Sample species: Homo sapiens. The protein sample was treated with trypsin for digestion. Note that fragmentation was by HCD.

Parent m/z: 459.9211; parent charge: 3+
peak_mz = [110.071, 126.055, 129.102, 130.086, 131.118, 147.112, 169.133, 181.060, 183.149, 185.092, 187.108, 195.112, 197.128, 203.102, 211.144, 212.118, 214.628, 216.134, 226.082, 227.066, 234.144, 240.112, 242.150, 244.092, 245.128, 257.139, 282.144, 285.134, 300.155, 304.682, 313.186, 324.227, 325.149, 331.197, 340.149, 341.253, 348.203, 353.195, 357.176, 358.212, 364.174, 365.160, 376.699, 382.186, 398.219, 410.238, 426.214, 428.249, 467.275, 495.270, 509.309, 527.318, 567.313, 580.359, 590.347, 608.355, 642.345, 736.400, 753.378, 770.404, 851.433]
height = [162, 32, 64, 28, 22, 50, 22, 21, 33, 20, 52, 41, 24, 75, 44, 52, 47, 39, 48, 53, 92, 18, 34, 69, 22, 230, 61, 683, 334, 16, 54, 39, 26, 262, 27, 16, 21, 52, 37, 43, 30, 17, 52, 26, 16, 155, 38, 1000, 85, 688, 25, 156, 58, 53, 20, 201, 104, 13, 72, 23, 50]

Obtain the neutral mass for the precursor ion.
Taking the proton mass 1.00728 off the m/z and then multiplying by 3 gives 1376.741 Da.

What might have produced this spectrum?
1. HFPLLQDVPPSK | 0.99

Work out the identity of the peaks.
y1 +K (147.11), y2 +S (234.14), y3 +P (331.20), y4 +P (428.25), y4^2 (214.63), y5 +V (527.32), y6 +D (642.35), y7 +Q (770.40), b2 +HF (285.13), b3 +P (382.19), b4 +L (495.27), b5 +L (608.36), b5^2 (304.68), b7 +QD (851.43), y1-H2O (129.10), y1-NH3 (130.09), y2-H2O (216.13), y3-H2O (313.19), y4-H2O (410.24), y5-H2O (509.31), y7-NH3 (753.38), y7-H2O^2 (376.70), b3-H2O (364.17), b5-H2O (590.35), a2 (257.14), a4 (467.28), a5 (580.36), internal VP-CO (169.13), internal PL-CO (183.15), internal PS (185.09), internal PP (195.11), internal VP (197.13), internal PL (211.14), internal LQ (242.15), internal QD (244.09), internal FP (245.13), internal PPS (282.14), internal PLL (324.23), internal LQD (357.18), internal FPL (358.21), internal PLLQD (567.31), immonium H (110.07)

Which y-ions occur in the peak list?
y1, y2, y3, y4, y5, y6 and y7.